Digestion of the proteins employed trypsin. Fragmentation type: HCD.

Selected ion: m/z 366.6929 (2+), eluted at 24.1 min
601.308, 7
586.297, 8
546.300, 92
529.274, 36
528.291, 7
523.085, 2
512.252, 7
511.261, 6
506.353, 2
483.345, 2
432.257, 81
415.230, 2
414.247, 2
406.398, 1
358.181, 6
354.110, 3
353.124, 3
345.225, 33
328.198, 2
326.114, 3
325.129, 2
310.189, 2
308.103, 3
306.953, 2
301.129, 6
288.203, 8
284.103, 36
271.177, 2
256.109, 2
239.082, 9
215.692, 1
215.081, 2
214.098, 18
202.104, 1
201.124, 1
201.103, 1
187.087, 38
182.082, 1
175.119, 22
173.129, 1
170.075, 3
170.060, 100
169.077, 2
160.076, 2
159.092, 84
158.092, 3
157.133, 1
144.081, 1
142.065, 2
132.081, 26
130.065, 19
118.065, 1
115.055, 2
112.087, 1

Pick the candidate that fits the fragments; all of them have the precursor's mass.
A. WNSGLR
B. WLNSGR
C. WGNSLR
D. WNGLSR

A: WNSGLR.

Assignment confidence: 0.99
Fragment assignments: [(112.087, "immonium R-NH3"), (158.092, "y1-NH3"), (159.092, "immonium W"), (175.119, "y1"), (271.177, "y2-NH3"), (284.103, "b2-NH3"), (288.203, "y2"), (301.129, "b2"), (328.198, "y3-NH3"), (345.225, "y3"), (358.181, "parent-NH3++"), (414.247, "y4-H2O"), (415.230, "y4-NH3"), (432.257, "y4"), (528.291, "y5-H2O"), (529.274, "y5-NH3"), (546.300, "y5")]